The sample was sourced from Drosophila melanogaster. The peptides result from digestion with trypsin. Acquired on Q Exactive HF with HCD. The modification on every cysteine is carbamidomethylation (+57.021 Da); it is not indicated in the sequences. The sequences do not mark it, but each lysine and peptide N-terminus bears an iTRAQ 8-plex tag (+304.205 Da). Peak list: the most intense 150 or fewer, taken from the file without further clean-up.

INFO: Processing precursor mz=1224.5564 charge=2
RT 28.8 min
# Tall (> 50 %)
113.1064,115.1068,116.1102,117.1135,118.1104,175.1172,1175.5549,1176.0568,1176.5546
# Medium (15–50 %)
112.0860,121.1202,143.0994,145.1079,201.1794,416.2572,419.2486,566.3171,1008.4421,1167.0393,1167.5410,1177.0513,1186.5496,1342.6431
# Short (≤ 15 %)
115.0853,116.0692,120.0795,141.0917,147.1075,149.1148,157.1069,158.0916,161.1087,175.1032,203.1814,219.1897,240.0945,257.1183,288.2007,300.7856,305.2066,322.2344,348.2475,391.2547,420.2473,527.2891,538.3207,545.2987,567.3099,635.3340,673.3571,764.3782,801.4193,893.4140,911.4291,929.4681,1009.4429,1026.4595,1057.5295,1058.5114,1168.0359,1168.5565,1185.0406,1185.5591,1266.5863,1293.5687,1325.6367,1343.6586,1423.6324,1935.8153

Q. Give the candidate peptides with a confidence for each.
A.
#1 NFS[+79.9663]EEDREQQQQEQLR, firm

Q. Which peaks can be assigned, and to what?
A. 116.1102 [reporter], 175.1172 [y1], 1176.0568 [p-H3PO4 2+ 13C], 115.1068 [reporter], 1176.5546 [p-H3PO4 2+ 13C2], 117.1135 [reporter], 118.1104 [reporter], 113.1064 [reporter], 1175.5549 [p-H3PO4 2+], 419.2486 [b1], 121.1202 [reporter], 416.2572 [y3], 566.3171 [b2], 1177.0513 [p-H3PO4 2+ 13C3], 1008.4421 [b6-H3PO4], 112.0860 [immonium R-NH3], 635.3340 [b3-H3PO4], 538.3207 [a2], 288.2007 [y2], 391.2547 [a1], 1009.4429 [b6-H3PO4 13C], 1057.5295 [y8], 764.3782 [b4-H3PO4], 158.0916 [y1-NH3], 893.4140 [b5-H3PO4], 157.1069 [y1-H2O], 1325.6367 [y10-NH3], 545.2987 [y4], 673.3571 [y5], 527.2891 [y4-H2O], 929.4681 [y7], 801.4193 [y6]

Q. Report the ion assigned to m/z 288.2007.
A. m/z 288.2007 is labelled y2, which refers to the last 2 residues (LR), charge 1+.